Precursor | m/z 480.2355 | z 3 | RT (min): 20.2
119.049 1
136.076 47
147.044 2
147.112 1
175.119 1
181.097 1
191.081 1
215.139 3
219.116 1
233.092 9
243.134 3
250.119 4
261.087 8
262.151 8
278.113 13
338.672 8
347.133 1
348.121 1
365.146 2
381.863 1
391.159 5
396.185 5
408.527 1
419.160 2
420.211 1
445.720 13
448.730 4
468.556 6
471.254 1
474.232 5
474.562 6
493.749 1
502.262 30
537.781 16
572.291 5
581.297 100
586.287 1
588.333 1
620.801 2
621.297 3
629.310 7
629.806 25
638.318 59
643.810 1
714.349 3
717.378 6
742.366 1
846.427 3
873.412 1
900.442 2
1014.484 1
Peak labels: 175.119 = y1 +R | 262.151 = y2 +S | 338.672 = y5 2+ +REE | 396.185 = y6 2+ +D | 445.720 = y7 2+ +V | 502.262 = y8 2+ +L | 537.781 = y9 2+ +A | 581.297 = y10 2+ +S | 638.318 = y11 2+ +N | 278.113 = b2 +YN | 365.146 = b3 +S | 873.412 = y7-NH3 | 493.749 = y8-NH3 2+ | 572.291 = y10-H2O 2+ | 629.310 = y11-H2O 2+ | 629.806 = y11-NH3 2+ | 261.087 = b2-NH3 | 347.133 = b3-H2O | 348.121 = b3-NH3 | 419.160 = b4-NH3 | 250.119 = a2 | 474.232 = p-H2O 3+ | 474.562 = p-NH3 3+ | 136.076 = immonium Y
Putative IDs: {"YNSALVDREESR": "99%"}
Chemical formula: C59H95N19O23
Monoisotopic mass: 1437.6848 Da
Bonds covered: 9 of 11
Observed mass: 1437.685 Da
Order taken from the database: R8-E10

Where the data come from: Sample details: run type: standard. Which fragmentation method? HCD. These are synthetic peptides, not a digest.